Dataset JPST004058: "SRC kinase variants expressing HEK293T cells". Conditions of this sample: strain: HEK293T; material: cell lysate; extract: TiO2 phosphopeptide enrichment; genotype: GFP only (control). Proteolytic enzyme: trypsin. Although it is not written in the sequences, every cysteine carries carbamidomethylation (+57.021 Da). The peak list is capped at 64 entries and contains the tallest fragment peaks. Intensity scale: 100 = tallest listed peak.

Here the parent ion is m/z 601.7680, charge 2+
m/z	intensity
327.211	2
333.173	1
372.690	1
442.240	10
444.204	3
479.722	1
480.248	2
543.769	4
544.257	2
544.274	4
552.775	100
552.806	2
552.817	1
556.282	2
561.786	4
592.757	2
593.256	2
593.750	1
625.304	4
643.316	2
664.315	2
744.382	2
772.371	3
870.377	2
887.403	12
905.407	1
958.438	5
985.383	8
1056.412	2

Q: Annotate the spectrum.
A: 327.211: b3; 333.173: y3; 442.240: b4; 444.204: b8-H3PO4^2; 479.722: b9-H3PO4^2; 480.248: y4; 552.775: precursor-H3PO4^2; 556.282: b5; 592.757: precursor-H2O^2; 593.256: precursor-NH3^2; 625.304: b6-H3PO4; 772.371: b7-H3PO4; 887.403: b8-H3PO4; 958.438: b9-H3PO4; 985.383: b8; 1056.412: b9

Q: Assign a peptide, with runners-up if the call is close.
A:
- RVADNS(ph)FDAK | confident, 99%

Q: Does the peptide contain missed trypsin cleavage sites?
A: No cut occurred after R1, so the count is 1.